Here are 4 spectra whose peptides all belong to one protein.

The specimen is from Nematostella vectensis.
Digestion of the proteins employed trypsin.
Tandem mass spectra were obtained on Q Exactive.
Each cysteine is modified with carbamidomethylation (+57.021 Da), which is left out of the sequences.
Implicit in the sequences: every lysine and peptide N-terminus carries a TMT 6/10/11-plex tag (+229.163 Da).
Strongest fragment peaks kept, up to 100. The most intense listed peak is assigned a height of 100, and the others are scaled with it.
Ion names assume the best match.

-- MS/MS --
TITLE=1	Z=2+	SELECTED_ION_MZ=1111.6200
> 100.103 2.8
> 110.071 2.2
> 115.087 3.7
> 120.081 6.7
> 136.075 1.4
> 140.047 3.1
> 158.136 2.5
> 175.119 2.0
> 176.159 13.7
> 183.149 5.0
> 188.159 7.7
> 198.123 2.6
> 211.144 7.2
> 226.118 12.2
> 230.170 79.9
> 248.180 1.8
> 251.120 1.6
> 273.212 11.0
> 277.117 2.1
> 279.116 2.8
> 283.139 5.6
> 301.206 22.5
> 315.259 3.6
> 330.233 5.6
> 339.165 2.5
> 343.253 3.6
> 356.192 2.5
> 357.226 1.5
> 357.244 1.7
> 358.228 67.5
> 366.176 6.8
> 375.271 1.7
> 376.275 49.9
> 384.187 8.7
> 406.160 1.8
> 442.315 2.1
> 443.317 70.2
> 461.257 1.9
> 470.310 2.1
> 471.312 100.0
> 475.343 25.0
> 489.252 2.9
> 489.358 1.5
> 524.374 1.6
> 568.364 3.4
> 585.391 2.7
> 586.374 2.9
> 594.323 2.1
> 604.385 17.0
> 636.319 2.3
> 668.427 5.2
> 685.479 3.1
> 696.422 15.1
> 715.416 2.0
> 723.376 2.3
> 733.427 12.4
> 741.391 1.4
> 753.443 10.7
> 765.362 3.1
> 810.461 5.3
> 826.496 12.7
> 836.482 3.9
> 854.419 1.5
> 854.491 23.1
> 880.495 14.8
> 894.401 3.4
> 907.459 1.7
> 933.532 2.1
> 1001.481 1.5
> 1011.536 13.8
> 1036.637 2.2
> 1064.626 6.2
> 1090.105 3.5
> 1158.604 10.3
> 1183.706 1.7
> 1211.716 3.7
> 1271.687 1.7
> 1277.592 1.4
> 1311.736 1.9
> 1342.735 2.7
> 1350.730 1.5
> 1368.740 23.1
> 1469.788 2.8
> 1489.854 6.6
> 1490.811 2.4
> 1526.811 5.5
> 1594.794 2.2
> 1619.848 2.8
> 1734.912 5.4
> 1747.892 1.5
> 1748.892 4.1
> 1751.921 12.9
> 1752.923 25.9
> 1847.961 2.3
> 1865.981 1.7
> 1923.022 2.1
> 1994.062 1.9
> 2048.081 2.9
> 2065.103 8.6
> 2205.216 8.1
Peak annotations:
120.08 → immonium F
183.15 → internal-LP-CO
198.12 → internal-PQ-CO
211.14 → internal-LP
226.12 → internal-PQ
230.17 → intact tag
251.12 → internal-FM-CO
273.21 → a1
277.12 → internal-FE
279.12 → internal-FM
283.14 → internal-PQG
301.21 → b1
330.23 → a2
358.23 → b2
376.28 → y1
384.19 → internal-PQGT
406.16 → internal-FEE
443.32 → a3
471.31 → b3
475.34 → y2
489.25 → internal-PLFM
568.36 → b4
586.37 → y3-H2O
594.32 → internal-PQGTPL
604.39 → y3
636.32 → internal-PLFMF
668.43 → a5
696.42 → b5
715.42 → y4-H2O
733.43 → y4
753.44 → b6
765.36 → internal-PLFMFE
826.50 → a7
836.48 → b7-H2O
854.49 → b7
880.50 → y5
933.53 → b8-H2O
1011.54 → y6
1036.64 → a9
1064.63 → b9
1158.60 → y7
1271.69 → y8
1342.74 → b11
1350.73 → y9-H2O
1368.74 → y9
1469.79 → y10
1526.81 → y11
1747.89 → b14
1751.92 → y13
1752.92 → y13 M+1
1847.96 → y14-NH3
What it could be: {"AGLPQGTPLFMFEEVK": "confident, 99%"}

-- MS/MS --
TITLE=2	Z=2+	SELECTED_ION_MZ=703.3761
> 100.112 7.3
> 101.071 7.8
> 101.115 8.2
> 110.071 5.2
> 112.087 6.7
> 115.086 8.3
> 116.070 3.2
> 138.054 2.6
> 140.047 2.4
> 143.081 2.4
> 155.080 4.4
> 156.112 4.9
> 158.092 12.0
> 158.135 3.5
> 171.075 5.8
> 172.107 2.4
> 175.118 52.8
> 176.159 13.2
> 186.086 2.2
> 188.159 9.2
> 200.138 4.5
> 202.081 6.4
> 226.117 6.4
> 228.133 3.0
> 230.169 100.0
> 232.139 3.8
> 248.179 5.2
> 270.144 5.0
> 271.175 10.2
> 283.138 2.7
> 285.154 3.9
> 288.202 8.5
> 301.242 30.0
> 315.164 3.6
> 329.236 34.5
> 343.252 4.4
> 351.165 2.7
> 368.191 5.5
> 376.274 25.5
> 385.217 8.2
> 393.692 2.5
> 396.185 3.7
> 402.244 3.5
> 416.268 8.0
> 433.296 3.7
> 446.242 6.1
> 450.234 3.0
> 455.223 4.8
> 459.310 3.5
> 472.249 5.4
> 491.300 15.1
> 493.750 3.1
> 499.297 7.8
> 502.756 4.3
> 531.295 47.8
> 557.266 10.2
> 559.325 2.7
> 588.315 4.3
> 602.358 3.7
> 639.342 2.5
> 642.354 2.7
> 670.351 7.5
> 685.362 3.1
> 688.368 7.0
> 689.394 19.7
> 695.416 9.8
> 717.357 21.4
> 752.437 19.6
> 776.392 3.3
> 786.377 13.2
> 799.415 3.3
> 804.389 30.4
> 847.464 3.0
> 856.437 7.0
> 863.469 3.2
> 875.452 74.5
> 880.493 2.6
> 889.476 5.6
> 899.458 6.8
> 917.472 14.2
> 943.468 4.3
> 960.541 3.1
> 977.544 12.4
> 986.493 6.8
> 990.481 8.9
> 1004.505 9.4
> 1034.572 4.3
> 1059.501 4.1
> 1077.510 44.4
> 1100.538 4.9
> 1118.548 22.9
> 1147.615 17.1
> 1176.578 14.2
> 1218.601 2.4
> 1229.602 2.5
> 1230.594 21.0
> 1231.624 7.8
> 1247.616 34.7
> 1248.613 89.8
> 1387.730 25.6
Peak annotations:
112.09 → immonium R-NH3
158.09 → y1-NH3
175.12 → y1
200.14 → internal-NL-CO
202.08 → internal-SN
228.13 → internal-NL
230.17 → intact tag
271.18 → y2-NH3
288.20 → y2
301.24 → a1
315.16 → internal-ISN
329.24 → b1
385.22 → y3-NH3
402.24 → y3
416.27 → b2
472.25 → y4-NH3
531.30 → b3
588.32 → b4
602.36 → y5
689.39 → y6
717.36 → b5
776.39 → a6
786.38 → b6-H2O
804.39 → b6
875.45 → y8
889.48 → a7
899.46 → b7-H2O
917.47 → b7
986.49 → b8-H2O
990.48 → y9
1004.51 → b8
1059.50 → y10-H2O
1077.51 → y10
1100.54 → b9-H2O
1118.55 → b9
1231.62 → b10
What it could be: {"VSDGESISNLR": "confident, 99%"}

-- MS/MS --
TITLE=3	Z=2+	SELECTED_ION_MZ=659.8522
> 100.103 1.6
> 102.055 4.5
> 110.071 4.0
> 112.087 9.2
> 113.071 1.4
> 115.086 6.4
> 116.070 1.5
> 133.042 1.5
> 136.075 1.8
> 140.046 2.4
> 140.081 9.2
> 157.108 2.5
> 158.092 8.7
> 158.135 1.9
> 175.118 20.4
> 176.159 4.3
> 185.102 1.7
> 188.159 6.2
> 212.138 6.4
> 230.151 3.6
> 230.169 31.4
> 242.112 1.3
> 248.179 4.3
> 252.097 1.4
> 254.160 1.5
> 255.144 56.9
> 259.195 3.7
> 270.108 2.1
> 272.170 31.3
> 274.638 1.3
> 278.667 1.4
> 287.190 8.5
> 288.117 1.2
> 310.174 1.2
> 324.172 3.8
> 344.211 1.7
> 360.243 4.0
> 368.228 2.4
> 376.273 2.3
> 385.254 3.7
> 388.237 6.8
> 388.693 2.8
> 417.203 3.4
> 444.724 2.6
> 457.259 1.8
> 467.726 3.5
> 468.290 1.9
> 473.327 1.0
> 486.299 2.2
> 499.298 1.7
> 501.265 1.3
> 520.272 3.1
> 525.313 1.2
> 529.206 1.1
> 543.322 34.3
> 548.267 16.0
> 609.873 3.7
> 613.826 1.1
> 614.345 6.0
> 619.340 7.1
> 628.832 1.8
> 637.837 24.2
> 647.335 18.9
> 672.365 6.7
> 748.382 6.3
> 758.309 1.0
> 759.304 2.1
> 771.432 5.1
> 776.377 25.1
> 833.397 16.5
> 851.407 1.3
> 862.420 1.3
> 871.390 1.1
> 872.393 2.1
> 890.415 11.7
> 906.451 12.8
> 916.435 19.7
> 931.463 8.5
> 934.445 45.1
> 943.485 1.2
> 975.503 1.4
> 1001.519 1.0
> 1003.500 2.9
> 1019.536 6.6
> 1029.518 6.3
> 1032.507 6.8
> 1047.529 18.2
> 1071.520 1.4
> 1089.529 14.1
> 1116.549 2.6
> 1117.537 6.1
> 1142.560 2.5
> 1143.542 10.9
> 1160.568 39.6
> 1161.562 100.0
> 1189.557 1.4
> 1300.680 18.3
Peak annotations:
102.06 → immonium E
112.09 → immonium R-NH3
133.04 → immonium C(cam)
157.11 → y1-H2O
158.09 → y1-NH3
175.12 → y1
230.17 → intact tag
254.16 → y2-H2O
255.14 → y2-NH3
259.20 → a1
270.11 → internal-EGT-H2O
272.17 → y2
287.19 → b1
288.12 → internal-EGT
360.24 → a2
368.23 → y3-NH3
385.25 → y3
388.24 → b2
468.29 → y4-H2O
486.30 → y4
520.27 → a3
525.31 → y5-H2O
543.32 → y5
548.27 → b3
619.34 → a4
647.34 → b4
672.37 → y6
748.38 → a5
771.43 → y7
776.38 → b5
833.40 → b6
906.45 → a7
916.44 → b7-H2O
931.46 → y8
934.45 → b7
1019.54 → a8
1029.52 → b8-H2O
1032.51 → y9
1047.53 → b8
What it could be: {"GTCVEGTIPR": "confident, 99%"}

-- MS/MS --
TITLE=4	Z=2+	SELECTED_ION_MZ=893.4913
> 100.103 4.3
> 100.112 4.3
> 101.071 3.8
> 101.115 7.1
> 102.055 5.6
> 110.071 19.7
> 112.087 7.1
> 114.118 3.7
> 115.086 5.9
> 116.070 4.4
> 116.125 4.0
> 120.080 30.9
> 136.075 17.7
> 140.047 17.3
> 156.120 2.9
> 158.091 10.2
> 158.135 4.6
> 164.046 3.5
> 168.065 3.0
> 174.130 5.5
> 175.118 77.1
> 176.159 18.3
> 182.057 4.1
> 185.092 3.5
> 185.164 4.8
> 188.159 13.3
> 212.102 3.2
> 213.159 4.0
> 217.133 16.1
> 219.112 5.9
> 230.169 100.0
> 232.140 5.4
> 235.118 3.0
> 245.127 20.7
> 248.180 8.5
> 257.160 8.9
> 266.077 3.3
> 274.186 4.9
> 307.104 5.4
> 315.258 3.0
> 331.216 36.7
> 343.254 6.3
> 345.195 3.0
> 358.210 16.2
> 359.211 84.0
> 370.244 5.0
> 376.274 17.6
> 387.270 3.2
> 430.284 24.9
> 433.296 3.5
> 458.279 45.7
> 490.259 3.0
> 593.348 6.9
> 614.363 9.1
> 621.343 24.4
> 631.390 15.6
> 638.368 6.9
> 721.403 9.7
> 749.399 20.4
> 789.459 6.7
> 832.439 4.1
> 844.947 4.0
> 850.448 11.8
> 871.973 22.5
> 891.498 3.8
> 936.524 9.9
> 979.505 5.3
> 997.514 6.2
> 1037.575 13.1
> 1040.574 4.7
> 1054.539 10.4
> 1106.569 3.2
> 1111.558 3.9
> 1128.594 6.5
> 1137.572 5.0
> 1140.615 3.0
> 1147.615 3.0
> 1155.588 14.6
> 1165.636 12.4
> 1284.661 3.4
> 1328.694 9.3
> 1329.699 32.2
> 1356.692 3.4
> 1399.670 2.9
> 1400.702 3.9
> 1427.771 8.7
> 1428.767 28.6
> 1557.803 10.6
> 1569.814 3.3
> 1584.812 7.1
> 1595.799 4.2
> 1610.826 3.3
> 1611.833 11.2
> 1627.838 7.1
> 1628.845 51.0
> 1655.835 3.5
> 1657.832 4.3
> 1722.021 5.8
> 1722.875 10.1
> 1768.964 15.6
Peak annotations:
101.07 → immonium Q
102.06 → immonium E
112.09 → immonium R-NH3
120.08 → immonium F
136.08 → immonium Y
158.09 → y1-NH3
175.12 → y1
185.16 → internal-LV-CO
213.16 → internal-LV
217.13 → internal-PF-CO
230.17 → intact tag
245.13 → internal-PF
257.16 → y2-NH3
274.19 → y2
331.22 → a1
358.21 → y6-NH3++
359.21 → b1
370.24 → y3-NH3
387.27 → y3
430.28 → a2
458.28 → b2
593.35 → a3
614.36 → y5-NH3
621.34 → b3
631.39 → y5
721.40 → a4
749.40 → b4
789.46 → y7
832.44 → b5-H2O
850.45 → b5
936.52 → y8
979.51 → b6-H2O
997.51 → b6
1037.58 → y9
1054.54 → b7
1137.57 → b8-H2O
1147.62 → y10-H2O
1155.59 → b8
1165.64 → y10
1328.69 → y11
1427.77 → y12
What it could be: {"EVYQTFGTPFLVR": "confident, 99%"}

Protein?
Ubiquitin carboxyl-terminal hydrolase 7 (NEMVEDRAFT_v1g172482, A7SNG8).

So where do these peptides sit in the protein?
GTCVEGTIPR (296-305), AGLPQGTPLFMFEEVK (703-718), EVYQTFGTPFLVR (975-987), VSDGESISNLR (988-998).

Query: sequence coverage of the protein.
Coverage: 50 of 1082 residues, 5%.